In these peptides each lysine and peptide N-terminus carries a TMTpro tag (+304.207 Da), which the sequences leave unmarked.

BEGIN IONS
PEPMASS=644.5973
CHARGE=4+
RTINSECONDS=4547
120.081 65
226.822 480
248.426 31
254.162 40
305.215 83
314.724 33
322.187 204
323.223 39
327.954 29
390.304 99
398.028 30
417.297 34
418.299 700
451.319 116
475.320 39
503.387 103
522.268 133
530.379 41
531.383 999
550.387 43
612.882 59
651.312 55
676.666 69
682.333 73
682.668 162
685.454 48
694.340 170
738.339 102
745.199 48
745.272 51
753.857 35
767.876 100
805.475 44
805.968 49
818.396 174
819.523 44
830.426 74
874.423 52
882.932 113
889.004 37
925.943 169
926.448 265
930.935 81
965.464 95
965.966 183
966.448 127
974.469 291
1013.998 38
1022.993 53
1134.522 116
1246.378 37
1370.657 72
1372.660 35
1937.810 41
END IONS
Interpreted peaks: 120.08 [F immonium]; 254.16 [internal PR]; 305.22 [tag ion]; 322.19 [y2]; 390.30 [a1]; 418.30 [b1]; 503.39 [a2]; 522.27 [y4]; 531.38 [b2]; 651.31 [y5]; 682.33 [y18(3+)]; 682.67 [y18(3+) isotope]; 694.34 [y12(2+)]; 738.34 [y6]; 767.88 [y13(2+)]; 805.48 [b12(2+)]; 818.40 [y14(2+)]; 925.94 [y16(2+)]; 926.45 [y16(2+) isotope]; 965.46 [y17-H2O(2+)]; 965.97 [y17-NH3(2+)]; 974.47 [y17(2+)]; 1014.00 [y18-H2O(2+)]; 1022.99 [y18(2+)]; 1134.52 [y10]; 1370.66 [y12-NH3]
Peptide: LIPPSQTFPRPAPMSEAEFR, 99%
Modified residues: only the fixed ones; Molecular formula: C111[13C]7H184N28[15N]2O32S; Calculated monoisotopic mass: 2574.3589 Da; Precursor mass error: +0.5 ppm; Order not fixed by the main ion series: S5-Q6, P9-R10, P11-A12, P13-M14, A17-E18, F19-R20

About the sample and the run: Digestion: trypsin. Analysis was carried out on Orbitrap Fusion Lumos.